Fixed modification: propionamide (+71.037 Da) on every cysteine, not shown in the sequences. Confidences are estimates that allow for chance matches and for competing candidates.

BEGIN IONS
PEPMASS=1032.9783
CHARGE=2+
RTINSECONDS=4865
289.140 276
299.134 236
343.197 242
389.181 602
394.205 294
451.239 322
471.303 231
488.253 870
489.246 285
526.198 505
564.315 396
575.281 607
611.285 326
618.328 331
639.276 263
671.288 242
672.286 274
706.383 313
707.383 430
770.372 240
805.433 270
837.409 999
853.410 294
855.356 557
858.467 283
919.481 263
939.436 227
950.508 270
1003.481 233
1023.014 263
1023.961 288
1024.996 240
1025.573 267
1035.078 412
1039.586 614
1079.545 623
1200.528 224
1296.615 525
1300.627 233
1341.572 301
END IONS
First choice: M[Oxidation]SQYLESMQIGDTIEFR at M+1
Posterior probability: 0.85
Modifications: oxidation on M1 | Molecular formula: C88H138N22O31S2 | Calculated mass: 2062.9340 Da | Matched intensity: 36% | From protein: NADH-cytochrome b5 reductase 3 (CYB5R3, P00387) | Taxon: Homo sapiens
Fragment matches:
y7 837.409
b5-CH4SO 575.281
b7 855.356
y11 1296.615
b4 526.198
y4 564.315
a5 611.285
y3 451.239
p-NH3++ 1023.961
y8 950.508
b5 639.276
b3-CH4SO 299.134

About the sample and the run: This sample is of Homo sapiens origin. Experimental condition: material: cerebral cortex; clinical group: Alzheimer disease; extract: sarkosyl-insoluble fraction. Digestion enzyme: trypsin. The spectra were recorded on timsTOF Pro.